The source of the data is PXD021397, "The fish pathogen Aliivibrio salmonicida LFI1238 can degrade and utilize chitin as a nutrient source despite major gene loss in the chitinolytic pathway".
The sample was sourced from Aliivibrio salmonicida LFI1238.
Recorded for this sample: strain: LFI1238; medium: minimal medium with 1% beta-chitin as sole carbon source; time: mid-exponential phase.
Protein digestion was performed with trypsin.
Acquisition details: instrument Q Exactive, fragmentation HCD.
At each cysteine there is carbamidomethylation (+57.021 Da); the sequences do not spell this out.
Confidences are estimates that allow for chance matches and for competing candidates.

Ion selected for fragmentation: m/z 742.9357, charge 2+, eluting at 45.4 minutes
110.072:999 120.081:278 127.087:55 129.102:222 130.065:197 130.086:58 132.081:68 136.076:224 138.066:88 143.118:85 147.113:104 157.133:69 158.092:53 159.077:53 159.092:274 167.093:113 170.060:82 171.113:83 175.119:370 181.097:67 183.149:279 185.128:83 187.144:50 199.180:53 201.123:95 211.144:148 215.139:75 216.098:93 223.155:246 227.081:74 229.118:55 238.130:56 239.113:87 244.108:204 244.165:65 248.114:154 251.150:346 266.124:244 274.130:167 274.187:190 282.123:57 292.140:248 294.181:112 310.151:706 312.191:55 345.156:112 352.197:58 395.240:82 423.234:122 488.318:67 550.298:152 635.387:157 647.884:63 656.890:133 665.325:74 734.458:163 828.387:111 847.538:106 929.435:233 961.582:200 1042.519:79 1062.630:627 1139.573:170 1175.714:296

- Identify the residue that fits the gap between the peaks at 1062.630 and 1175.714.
  For a gap of 113.084, the match is leucine or isoleucine (L/I), with residue mass 113.084.

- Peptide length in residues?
  Number of residues: 13.

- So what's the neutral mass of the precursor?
  Take the m/z, subtract 1.00728, multiply what remains by 2, and you get 1483.857 Da.

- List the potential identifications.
  ATHLTNLVFSILR, 0.99

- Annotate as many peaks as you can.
  110.072  immonium H
120.081  immonium F
158.092  y(1)-NH3+
175.119  y(1)+
187.144  internal LT-CO
201.123  internal SI
215.139  internal LT
216.098  internal TN
223.155  internal HL-CO
239.113  internal TH
251.150  internal HL
292.140  b(3)-H2O+
310.151  b(3)+
352.197  internal THL
395.240  a(4)+
423.234  b(4)+
488.318  y(4)+
635.387  y(5)+
647.884  y(11)-H2O++
656.890  y(11)++
734.458  y(6)+
847.538  y(7)+
961.582  y(8)+
1062.630  y(9)+
1175.714  y(10)+
Probable second peptide in the scan: WGTPLTYDFEVR, charge 2, m/z 742.37; its peaks: b(2)+ 244.108, y(2)+ 274.187, b(3)+ 345.156, y(4)+ 550.298, y(5)+ 665.325, y(6)+ 828.387, y(7)+ 929.435, y(8)+ 1042.519, y(9)+ 1139.573